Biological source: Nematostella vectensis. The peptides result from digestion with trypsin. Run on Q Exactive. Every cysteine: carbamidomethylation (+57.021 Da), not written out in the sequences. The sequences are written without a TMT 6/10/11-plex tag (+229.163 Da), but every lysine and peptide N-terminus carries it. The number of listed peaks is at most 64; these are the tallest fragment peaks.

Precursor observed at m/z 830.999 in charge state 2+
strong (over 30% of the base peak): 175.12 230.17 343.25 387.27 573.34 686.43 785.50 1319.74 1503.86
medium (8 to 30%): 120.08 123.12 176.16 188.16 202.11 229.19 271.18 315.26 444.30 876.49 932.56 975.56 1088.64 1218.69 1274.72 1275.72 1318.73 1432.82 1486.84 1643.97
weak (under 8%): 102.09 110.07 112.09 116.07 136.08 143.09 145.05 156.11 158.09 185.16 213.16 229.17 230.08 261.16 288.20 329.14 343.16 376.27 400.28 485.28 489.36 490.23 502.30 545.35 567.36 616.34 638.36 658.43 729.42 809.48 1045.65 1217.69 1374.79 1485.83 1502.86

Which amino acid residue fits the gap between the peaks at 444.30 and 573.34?
The gap equals 129.04 and corresponds to glutamate (E), which has a residue mass of 129.04.

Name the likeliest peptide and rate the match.
  LTEIVFLNDVIR (very strong)

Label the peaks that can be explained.
112.09 imm R-NH3, 120.08 imm F, 158.09 y1-NH3, 175.12 y1, 185.16 int. IV-CO, 213.16 int. IV, 230.08 int. ND, 230.17 cleaved tag, 261.16 int. FL, 271.18 y2-NH3, 288.20 y2, 315.26 a1, 329.14 int. NDV, 343.16 int. LND, 343.25 b1, 387.27 y3, 444.30 b2, 490.23 int. FLND, 502.30 y4, 545.35 a3, 573.34 b3, 616.34 y5, 658.43 a4, 686.43 b4, 729.42 y6, 785.50 b5, 876.49 y7, 932.56 b6, 975.56 y8, 1045.65 b7, 1088.64 y9, 1217.69 y10, 1274.72 b9, 1318.73 y11